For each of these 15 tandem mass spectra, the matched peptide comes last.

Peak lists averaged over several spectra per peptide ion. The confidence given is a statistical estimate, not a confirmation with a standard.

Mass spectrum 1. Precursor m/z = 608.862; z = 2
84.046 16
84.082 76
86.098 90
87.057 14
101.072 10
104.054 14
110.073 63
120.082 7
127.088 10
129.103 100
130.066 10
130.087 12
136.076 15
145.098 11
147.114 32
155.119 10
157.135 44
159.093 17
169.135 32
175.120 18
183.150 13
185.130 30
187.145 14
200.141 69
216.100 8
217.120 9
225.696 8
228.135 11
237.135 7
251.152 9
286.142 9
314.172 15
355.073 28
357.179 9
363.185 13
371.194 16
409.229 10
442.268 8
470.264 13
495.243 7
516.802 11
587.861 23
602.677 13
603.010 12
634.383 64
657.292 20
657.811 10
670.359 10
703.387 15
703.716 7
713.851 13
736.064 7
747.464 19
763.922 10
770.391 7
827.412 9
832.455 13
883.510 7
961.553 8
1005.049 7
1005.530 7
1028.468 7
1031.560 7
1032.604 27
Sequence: AIADVLPKPHR
Conf.: 99%
Peak assignments: 84.082 Imm-K-NH3; 86.098 Imm-L/I; 110.073 Imm-H; 157.135 a2; 175.120 y1; 185.130 b2; 286.142 int. ADV; 371.194 b4; 409.229 y3; 442.268 a5; 470.264 b5; 516.802 y9^2; 634.383 y5; 747.464 y6; 961.553 y8; 1032.604 y9

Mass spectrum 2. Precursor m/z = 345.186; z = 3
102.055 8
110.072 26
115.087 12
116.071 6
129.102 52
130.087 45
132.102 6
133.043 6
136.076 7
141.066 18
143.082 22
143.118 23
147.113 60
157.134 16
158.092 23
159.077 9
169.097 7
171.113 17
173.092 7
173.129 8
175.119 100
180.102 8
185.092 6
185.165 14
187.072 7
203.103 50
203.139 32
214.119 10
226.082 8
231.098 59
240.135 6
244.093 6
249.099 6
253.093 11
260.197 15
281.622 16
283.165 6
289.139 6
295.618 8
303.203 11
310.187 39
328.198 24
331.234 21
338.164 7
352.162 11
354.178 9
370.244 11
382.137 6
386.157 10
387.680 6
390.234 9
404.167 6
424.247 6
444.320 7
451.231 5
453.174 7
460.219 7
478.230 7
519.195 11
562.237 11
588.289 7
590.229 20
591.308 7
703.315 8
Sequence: ADHEHIAIK
Conf.: 99%
Peak assignments: 102.055 Imm-E; 110.072 Imm-H; 129.102 y1-H2O; 130.087 y1-NH3; 147.113 y1; 159.077 a2; 187.072 b2; 260.197 y2; 283.165 y7^3; 295.618 b5^2; 331.234 y3; 352.162 b6^2; 382.137 int. DHE; 386.157 int. HEH-H2O; 387.680 b7^2; 404.167 int. HEH; 424.247 y7^2; 444.320 y4; 451.231 int. EHIA; 453.174 b4; 519.195 int. DHEH; 562.237 a5; 590.229 b5; 703.315 b6

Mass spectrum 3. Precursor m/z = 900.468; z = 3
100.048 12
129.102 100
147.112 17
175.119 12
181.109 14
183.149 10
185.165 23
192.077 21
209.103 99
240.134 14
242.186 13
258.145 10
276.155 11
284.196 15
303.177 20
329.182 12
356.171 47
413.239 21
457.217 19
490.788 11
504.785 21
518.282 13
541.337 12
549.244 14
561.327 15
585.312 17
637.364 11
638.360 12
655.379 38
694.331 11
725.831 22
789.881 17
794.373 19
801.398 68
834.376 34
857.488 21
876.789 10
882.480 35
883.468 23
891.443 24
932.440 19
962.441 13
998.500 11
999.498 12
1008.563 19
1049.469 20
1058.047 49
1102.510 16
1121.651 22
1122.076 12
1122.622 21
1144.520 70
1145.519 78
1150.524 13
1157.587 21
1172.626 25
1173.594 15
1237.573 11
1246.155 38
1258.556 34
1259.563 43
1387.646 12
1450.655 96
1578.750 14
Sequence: AHFTKPNIVIKPNANSRPTGDTTGY
Conf.: 90%
Peak assignments: 181.109 a2; 209.103 b2; 356.171 b3; 457.217 b4; 504.785 b9^2; 561.327 b10^2; 585.312 b5; 725.831 y14^2; 789.881 y15^2; 876.789 y24^3; 1008.563 b9; 1058.047 y20^2; 1121.651 b10; 1150.524 y11-H2O; 1172.626 y22^2; 1246.155 y23^2; 1450.655 y14; 1578.750 y15

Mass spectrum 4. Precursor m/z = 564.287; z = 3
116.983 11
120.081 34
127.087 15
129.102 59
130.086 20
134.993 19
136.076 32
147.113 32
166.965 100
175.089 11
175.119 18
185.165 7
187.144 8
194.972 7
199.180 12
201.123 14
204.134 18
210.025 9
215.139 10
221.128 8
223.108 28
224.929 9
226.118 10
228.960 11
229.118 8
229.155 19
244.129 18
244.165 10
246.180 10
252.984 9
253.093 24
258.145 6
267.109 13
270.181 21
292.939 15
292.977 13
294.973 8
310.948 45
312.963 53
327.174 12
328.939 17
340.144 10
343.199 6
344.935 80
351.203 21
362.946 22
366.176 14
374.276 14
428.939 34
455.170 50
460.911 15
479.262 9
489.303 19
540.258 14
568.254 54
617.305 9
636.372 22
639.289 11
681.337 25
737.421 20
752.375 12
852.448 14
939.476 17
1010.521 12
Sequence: AMHDIIASDTFDKVK
Conf.: 99%
Peak assignments: 120.081 Imm-F; 129.102 y1-H2O; 130.086 y1-NH3; 147.113 y1; 175.089 a2; 229.155 y2-NH3; 246.180 y2; 340.144 b3; 343.199 int. DKV; 366.176 int. HDI; 374.276 y3; 455.170 b4; 479.262 int. HDII; 489.303 y4; 540.258 a5; 568.254 b5; 636.372 y5; 681.337 b6; 737.421 y6; 752.375 b7; 852.448 y7; 939.476 y8; 1010.521 y9

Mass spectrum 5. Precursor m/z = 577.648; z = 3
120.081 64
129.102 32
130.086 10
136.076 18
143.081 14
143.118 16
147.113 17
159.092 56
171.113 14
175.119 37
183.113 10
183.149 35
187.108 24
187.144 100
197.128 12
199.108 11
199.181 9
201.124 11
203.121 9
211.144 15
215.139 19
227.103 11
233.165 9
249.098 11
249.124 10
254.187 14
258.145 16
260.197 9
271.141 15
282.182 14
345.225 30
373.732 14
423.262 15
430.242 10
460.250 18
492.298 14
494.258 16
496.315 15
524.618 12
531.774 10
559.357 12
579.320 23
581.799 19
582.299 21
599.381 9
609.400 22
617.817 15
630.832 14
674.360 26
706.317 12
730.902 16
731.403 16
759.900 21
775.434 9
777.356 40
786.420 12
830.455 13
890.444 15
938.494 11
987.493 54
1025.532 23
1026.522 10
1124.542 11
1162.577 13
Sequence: AAQILATHDKELHQR
Conf.: 90%
Peak assignments: 143.081 b2; 175.119 y1; 271.141 b3; 531.774 y8^2; 582.299 y9^2; 617.817 y10^2; 674.360 y11^2; 730.902 y12^2; 731.403 y12^2 isotope; 786.420 y13-NH3^2; 830.455 y14^2

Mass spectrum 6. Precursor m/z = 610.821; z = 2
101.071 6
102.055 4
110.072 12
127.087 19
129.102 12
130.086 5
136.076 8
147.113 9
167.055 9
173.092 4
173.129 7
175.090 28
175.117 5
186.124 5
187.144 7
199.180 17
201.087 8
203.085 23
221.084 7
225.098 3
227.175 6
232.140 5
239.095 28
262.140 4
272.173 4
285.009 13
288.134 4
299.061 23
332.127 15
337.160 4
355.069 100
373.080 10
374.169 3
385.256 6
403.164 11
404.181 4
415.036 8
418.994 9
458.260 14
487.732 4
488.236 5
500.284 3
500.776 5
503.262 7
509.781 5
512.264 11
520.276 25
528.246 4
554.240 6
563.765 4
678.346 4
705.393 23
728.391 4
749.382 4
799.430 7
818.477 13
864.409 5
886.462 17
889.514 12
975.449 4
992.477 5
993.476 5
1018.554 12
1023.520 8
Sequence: AMEAIGKPFEK
Conf.: 99%
Peak assignments: 102.055 Imm-E; 129.102 y1-H2O; 130.086 y1-NH3; 147.113 y1; 175.090 a2; 203.085 b2; 332.127 b3; 374.169 int. PFE; 403.164 b4; 500.776 y9-H2O^2; 509.781 y9^2; 520.276 y4; 705.393 y6; 818.477 y7; 889.514 y8; 1018.554 y9

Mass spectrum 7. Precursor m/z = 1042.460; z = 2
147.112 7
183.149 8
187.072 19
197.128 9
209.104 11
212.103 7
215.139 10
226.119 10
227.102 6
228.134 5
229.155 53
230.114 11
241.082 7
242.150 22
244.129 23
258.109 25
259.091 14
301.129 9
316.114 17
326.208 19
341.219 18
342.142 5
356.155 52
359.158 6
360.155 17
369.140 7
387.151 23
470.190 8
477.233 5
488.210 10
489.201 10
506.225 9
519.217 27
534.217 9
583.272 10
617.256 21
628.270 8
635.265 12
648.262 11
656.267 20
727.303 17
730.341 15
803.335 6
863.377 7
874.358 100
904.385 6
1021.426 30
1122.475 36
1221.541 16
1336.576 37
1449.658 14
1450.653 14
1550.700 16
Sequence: AGEEFTIDVTFPEEYHAE
Conf.: 99%
Peak assignments: 187.072 int. GE; 197.128 int. TI-H2O; 209.104 int. HA; 215.139 int. TI; 227.102 int. PE; 230.114 a3; 241.082 int. EE-H2O; 258.109 b3; 259.091 int. EE; 301.129 int. YH; 316.114 int. GEE; 356.155 y3; 359.158 a4; 369.140 b4-H2O; 387.151 b4; 477.233 int. FTID; 506.225 a5; 519.217 y4; 534.217 b5; 617.256 b6-H2O; 635.265 b6; 648.262 y5; 656.267 int. PEEYH; 727.303 int. PEEYHA; 730.341 b7-H2O; 863.377 b8; 874.358 y7; 1021.426 y8; 1122.475 y9; 1221.541 y10; 1336.576 y11; 1449.658 y12; 1450.653 y12 isotope; 1550.700 y13

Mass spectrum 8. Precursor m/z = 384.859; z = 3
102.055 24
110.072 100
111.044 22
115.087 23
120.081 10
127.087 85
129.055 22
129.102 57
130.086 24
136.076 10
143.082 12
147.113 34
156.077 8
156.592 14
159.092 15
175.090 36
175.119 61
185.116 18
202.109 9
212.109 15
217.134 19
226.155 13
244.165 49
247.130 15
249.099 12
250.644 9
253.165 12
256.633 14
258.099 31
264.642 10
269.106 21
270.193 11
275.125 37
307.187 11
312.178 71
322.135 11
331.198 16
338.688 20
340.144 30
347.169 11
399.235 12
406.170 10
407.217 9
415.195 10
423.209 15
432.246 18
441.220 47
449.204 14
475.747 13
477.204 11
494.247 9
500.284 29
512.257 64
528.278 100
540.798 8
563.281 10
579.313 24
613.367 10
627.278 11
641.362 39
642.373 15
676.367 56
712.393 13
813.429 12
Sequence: AMHHPFTSPK
Conf.: 99%
Peak assignments: 110.072 Imm-H; 120.081 Imm-F; 129.102 y1-H2O; 130.086 y1-NH3; 147.113 y1; 175.090 a2; 226.155 y2-H2O; 244.165 y2; 322.135 b3-H2O; 331.198 y3; 338.688 y6^2; 340.144 b3; 406.170 int. MHH; 407.217 y7^2; 432.246 y4; 449.204 a4; 475.747 y8^2; 477.204 b4; 579.313 y5; 676.367 y6; 813.429 y7

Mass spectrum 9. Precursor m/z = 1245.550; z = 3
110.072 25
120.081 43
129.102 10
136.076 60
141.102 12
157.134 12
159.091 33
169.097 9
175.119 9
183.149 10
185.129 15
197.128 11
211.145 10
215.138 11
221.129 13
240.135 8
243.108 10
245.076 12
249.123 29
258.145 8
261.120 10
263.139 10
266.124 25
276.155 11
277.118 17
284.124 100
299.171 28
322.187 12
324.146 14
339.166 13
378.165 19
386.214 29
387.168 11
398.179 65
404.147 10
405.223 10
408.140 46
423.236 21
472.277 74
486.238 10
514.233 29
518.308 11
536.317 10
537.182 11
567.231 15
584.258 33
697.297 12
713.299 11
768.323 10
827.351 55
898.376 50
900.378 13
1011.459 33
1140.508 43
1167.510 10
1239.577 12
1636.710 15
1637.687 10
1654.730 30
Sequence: AINWNDADQGVTFEYEDIPADMVELANEWHQN
Conf.: 90%
Peak assignments: 110.072 Imm-H; 120.081 Imm-F; 136.076 Imm-Y; 141.102 int. PA-CO; 157.134 a2; 159.091 Imm-W; 169.097 int. PA; 183.149 int. IP-CO; 185.129 b2; 211.145 int. IP; 221.129 int. TF-CO; 240.135 int. GVT-H2O; 243.108 y2-H2O; 245.076 int. ED; 249.123 int. TF; 258.145 int. GVT; 261.120 y2; 266.124 int. HQ; 277.118 int. FE; 284.124 int. PAD; 299.171 b3; 324.146 int. WH; 378.165 int. TFE; 398.179 y3; 408.140 int. YED; 514.233 int. PADMV; 537.182 int. EYED; 567.231 y4-NH3; 584.258 y4; 697.297 b6-NH3; 713.299 y5; 827.351 y6; 898.376 y7; 900.378 b8; 1011.459 y8; 1140.508 y9; 1167.510 b11-NH3; 1239.577 y10; 1636.710 y14-NH3; 1637.687 y14-NH3 isotope

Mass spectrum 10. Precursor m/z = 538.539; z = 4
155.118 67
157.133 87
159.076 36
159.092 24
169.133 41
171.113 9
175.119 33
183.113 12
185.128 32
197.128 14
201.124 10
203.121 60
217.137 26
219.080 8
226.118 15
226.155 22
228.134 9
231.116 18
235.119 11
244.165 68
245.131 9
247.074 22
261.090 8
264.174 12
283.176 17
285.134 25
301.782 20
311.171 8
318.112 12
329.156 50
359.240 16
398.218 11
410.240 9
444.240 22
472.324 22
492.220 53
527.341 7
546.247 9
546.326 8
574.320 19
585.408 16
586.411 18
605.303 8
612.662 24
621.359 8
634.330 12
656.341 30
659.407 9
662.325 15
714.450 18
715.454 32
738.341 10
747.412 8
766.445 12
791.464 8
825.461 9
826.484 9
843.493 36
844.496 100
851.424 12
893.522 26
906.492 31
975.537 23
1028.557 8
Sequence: ALMDAADDLVRPLQDRPVR
Conf.: 90%
Peak assignments: 157.133 a2; 175.119 y1; 185.128 b2; 264.174 y4^2; 527.341 y4; 574.320 y15^3; 612.662 y16^3; 656.341 y17^3; 825.461 y14^2

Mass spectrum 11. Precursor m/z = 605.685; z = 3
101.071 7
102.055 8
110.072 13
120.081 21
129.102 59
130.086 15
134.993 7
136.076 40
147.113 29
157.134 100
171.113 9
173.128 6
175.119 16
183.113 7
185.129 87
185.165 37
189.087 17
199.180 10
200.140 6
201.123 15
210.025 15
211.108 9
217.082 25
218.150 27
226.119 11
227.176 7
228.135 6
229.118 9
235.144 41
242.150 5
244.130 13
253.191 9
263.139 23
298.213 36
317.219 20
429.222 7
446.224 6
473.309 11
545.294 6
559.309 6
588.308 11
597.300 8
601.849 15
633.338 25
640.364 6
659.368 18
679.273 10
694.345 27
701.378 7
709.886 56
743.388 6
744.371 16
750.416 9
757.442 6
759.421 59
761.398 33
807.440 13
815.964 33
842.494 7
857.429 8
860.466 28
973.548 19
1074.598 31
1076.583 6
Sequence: ALIVTDKTLVQC[Carbamidomethyl]GVVAK
Conf.: 99%
Peak assignments: 101.071 Imm-Q; 129.102 y1-H2O; 130.086 y1-NH3; 147.113 y1; 157.134 a2; 171.113 int. VA; 185.129 b2; 189.087 int. TD-CO; 199.180 int. LI-CO; 200.140 y2-H2O; 201.123 y2-NH3; 217.082 int. TD; 218.150 y2; 227.176 int. LI; 228.135 int. VQ; 244.130 int. DK; 298.213 b3; 317.219 y3; 446.224 int. TDKT; 473.309 y5; 601.849 y11^2; 633.338 y6; 659.368 y12^2; 701.378 y13-NH3^2; 709.886 y13^2; 744.371 y7-NH3; 750.416 y14-H2O^2; 759.421 y14^2; 761.398 y7; 815.964 y15^2; 842.494 b8; 860.466 y8; 973.548 y9; 1074.598 y10

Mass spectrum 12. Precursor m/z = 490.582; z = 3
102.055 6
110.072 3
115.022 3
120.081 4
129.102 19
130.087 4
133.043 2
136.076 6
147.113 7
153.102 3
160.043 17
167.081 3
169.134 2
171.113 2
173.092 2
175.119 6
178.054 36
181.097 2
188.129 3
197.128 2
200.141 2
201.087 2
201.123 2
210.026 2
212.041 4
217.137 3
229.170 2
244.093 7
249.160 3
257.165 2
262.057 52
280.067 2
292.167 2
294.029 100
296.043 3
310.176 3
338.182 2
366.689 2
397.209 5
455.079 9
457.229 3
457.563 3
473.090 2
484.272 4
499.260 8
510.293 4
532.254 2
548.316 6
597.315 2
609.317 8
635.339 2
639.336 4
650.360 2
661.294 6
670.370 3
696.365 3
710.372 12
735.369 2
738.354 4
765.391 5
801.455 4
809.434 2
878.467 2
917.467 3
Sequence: AKTAC[Carbamidomethyl]EVAEISYK
Conf.: 90%
Peak assignments: 102.055 Imm-E; 129.102 y1-H2O; 130.087 y1-NH3; 133.043 Imm-C(cam); 136.076 Imm-Y; 147.113 y1; 200.141 b2; 292.167 y2-H2O; 310.176 y2; 397.209 y3; 510.293 y4; 532.254 b5; 639.336 y5; 661.294 b6; 710.372 y6; 735.369 p^2; 809.434 y7

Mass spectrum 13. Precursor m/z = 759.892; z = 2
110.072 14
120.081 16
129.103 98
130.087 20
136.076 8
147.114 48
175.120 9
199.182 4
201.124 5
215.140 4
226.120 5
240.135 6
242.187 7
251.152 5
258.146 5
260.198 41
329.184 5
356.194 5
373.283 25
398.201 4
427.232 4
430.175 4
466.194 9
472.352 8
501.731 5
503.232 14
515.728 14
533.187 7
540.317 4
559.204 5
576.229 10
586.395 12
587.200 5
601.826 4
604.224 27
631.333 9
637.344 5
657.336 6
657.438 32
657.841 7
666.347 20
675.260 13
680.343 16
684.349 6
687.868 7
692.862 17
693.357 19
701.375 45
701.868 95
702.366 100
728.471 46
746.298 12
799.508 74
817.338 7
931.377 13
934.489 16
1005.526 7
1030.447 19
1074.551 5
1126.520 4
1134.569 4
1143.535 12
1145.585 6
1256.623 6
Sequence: AC[Carbamidomethyl]KEAC[Carbamidomethyl]AAANVLLK
Conf.: 99%
Peak assignments: 129.103 y1-H2O; 130.087 y1-NH3; 147.114 y1; 242.187 y2-H2O; 260.198 y2; 329.184 int. KEA; 356.194 int. AANV; 373.283 y3; 472.352 y4; 586.395 y5; 657.438 y6; 728.471 y7; 799.508 y8

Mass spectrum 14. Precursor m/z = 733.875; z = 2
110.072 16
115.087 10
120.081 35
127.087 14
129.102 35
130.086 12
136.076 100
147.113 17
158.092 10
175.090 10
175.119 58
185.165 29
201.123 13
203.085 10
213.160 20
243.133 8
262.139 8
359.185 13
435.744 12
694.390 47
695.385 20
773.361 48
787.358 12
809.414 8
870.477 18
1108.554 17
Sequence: AMRGELDFTASLR
Conf.: 90%
Peak assignments: 120.081 Imm-F; 158.092 y1-NH3; 175.090 a2; 175.119 y1; 201.123 int. SL; 203.085 b2; 243.133 int. EL; 359.185 b3; 694.390 y6; 695.385 y6 isotope; 773.361 b7; 809.414 y7; 1108.554 y10

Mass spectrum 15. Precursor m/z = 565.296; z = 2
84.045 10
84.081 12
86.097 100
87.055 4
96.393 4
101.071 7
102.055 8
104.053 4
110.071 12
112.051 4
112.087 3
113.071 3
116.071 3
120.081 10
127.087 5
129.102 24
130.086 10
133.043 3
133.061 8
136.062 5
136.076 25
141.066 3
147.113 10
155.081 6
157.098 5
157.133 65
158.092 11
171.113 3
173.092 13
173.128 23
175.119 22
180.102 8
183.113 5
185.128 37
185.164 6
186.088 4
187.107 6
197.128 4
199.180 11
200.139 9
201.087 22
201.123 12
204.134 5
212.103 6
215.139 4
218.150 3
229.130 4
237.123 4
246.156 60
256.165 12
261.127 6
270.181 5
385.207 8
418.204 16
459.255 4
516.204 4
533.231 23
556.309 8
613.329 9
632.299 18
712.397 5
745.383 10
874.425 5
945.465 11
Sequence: AIAELVN[Deamidated]GDAR
Conf.: 99%
Peak assignments: 84.045 Imm-E-H2O; 86.097 Imm-L/I; 102.055 Imm-E; 112.087 Imm-R-NH3; 157.133 a2; 158.092 y1-NH3; 173.092 int. AE-CO; 175.119 y1; 185.128 b2; 201.087 int. AE; 229.130 y2-NH3; 246.156 y2; 256.165 b3; 385.207 b4; 418.204 y4; 516.204 y5-NH3; 533.231 y5; 632.299 y6; 745.383 y7; 874.425 y8; 945.465 y9

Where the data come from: Organism: Escherichia coli. Fragmentation = HCD.